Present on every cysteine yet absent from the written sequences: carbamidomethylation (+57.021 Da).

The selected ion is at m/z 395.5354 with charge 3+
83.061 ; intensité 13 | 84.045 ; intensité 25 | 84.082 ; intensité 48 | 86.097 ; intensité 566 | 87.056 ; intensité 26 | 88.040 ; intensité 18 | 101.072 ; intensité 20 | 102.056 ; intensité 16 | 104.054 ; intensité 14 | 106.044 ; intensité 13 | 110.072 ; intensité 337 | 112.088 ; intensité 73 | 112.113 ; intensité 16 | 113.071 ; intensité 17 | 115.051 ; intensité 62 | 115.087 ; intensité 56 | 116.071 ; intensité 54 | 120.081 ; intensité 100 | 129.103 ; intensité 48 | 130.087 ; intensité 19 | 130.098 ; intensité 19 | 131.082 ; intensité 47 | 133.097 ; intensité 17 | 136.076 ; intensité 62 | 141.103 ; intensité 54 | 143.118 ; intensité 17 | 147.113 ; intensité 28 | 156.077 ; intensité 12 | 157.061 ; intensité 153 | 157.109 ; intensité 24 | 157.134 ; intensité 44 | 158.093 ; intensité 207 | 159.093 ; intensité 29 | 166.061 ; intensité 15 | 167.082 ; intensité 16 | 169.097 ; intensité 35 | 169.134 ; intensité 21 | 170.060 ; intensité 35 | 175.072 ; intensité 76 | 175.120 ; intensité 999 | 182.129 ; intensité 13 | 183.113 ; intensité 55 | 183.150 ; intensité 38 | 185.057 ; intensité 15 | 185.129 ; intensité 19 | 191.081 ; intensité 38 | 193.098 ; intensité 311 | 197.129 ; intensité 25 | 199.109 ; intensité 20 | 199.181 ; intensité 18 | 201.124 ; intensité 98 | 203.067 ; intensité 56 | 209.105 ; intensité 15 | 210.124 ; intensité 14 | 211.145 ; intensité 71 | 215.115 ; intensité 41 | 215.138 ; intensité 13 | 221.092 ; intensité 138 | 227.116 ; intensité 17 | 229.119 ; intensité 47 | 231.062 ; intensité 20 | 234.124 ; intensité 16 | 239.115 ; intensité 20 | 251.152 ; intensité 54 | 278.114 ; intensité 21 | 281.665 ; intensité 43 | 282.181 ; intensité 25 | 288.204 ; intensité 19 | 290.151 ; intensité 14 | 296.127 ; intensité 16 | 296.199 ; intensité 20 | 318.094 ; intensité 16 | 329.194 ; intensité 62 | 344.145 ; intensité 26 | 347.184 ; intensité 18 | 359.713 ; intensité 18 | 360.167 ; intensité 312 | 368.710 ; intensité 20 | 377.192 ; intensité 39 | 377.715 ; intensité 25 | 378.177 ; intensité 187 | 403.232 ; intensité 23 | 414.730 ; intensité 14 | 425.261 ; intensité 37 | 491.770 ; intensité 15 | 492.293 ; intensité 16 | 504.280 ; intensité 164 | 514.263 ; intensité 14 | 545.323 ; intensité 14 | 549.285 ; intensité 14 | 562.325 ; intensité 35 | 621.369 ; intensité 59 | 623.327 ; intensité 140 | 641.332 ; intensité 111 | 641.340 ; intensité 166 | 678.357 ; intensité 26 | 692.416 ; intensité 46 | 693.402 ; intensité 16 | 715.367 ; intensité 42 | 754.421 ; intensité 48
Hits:
* SDDLLHTLDR 99%
Mods: none | Molecular formula: C49H81N15O19 | Share of listed intensity explained: 51% | Cleavages seen: 8 of 9 | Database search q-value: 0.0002 | Protein match: N-acetylglucosaminyl-diphospho-decaprenol L-rhamnosyltransferase (wbbL2, A0ABY3YWM8) | Organism: Streptomyces rimosus
Fragment assignments: 175.120 y1, 403.232 y3, 504.280 y4, 641.340 y5, 754.421 y6, 377.715 y6 2+, 491.770 y8 2+, 549.285 y9 2+, 203.067 b2, 318.094 b3, 157.109 y1-H2O, 158.093 y1-NH3, 623.327 y5-H2O, 368.710 y6-H2O 2+, 185.057 b2-H2O, 175.072 a2, 197.129 int(TL-H2O), 201.124 int(DL-CO), 215.138 int(TL), 229.119 int(DL), 231.062 int(DD), 239.115 int(HT), 251.152 int(LH), 344.145 int(DDL), 86.097 imm. L/I, 88.040 imm. D, 110.072 imm. H, 112.088 imm. R-NH3

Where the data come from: Origin (species): Streptomyces rimosus subsp. rimosus. The sample: material: cells. The proteins were cleaved with trypsin. Tandem mass spectra were obtained on Q Exactive HF. The peak lists were processed by MaxQuant, which moves fragments of known charge to their 1+ m/z.